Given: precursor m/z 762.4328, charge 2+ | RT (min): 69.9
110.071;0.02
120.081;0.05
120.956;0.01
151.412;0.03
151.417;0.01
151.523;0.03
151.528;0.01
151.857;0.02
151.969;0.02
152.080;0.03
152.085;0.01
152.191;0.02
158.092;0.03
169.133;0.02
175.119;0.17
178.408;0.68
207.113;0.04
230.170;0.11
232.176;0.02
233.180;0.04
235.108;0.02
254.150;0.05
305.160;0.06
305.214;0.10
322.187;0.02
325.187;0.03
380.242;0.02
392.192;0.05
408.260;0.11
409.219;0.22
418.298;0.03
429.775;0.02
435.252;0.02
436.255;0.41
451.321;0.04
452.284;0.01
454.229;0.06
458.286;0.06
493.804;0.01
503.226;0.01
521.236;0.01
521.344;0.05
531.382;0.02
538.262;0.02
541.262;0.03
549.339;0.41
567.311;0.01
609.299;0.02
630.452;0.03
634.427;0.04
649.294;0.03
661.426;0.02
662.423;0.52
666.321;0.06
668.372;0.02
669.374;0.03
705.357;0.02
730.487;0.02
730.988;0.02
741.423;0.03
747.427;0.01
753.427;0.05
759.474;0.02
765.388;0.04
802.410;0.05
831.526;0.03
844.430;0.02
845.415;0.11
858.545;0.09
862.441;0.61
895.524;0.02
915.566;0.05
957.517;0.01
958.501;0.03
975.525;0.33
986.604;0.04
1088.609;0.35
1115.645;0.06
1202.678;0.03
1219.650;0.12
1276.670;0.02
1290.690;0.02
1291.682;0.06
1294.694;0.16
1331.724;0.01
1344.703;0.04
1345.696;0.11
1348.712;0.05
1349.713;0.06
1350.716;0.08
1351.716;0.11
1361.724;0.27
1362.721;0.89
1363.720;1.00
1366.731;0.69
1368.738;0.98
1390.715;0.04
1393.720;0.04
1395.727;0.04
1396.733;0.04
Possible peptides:
  [TMTpro]-MILPVGAESFR [confident]
Elemental formula: C63[13C]7H115N15[15N]2O18S
Calculated mass: 1522.8502 Da
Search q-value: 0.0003
Source protein: Gamma-enolase (ENO2, P09104)
Residues: 169-179
Taxon: Homo sapiens
Neutral mass: 1522.851 Da
Peptide ends: one end was not made by the enzyme
Stretches of unproven order: none
Ions assigned: y8 at 862.441, b3 at 662.423, b1 at 436.255, b2 at 549.339, y10 at 1088.609, y9 at 975.525, y3 at 409.219, y1 at 175.119, a1 at 408.260, y8-17 at 845.415, tag ion at 305.214, b5 at 858.545, y6 at 666.321, b8 at 1115.645, PVGAE internal at 454.229, y2-17 at 305.160, PVG internal at 254.150, p-18^2 at 753.427, y3-17 at 392.192, a2 at 521.344, Imm-F at 120.081, b6 at 915.566, a3 at 634.427, y7 at 765.388, b7 at 986.604, PVGA internal at 325.187, y1-17 at 158.092, y9-17 at 958.501, y6-17 at 649.294, PVGAES internal at 541.262, b9 at 1202.678, y2 at 322.187, y5 at 609.299, y8-18 at 844.430, b4 at 759.474, y4 at 538.262, b10-18 at 1331.724, y4-17 at 521.236, y9-18 at 957.517

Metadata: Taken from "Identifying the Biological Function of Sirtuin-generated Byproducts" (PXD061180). The biological source of the sample is Homo sapiens. Proteolytic enzyme: trypsin. Spectra from Orbitrap Fusion Lumos, fragmentation method HCD.